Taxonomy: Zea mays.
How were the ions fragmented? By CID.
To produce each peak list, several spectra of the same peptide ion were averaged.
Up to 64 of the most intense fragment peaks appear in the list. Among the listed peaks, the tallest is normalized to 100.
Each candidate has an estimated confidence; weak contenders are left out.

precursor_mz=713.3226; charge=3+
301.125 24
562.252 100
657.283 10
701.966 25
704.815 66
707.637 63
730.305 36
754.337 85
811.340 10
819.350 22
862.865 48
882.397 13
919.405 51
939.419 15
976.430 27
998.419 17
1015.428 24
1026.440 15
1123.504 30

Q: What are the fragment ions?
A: 657.283 = y5, 754.337 = y6 +P, 882.397 = y8 +GA, 939.419 = y9 +G, 1026.440 = y10 +S, 1123.504 = y11 +P, 562.252 = y11^2+, 704.815 = y14^2+ +PST, 819.350 = y16^2+ +ND, 862.865 = y17^2+ +S, 919.405 = y18^2+ +L, 976.430 = y19^2+ +N, 301.125 = b2 +WN, 730.305 = b6, 1015.428 = b9 +PST, 998.419 = b9-NH3, 707.637 = prec-NH3^3+

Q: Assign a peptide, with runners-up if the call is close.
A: WNLSNDPSTPSGGAPSEHER [confident]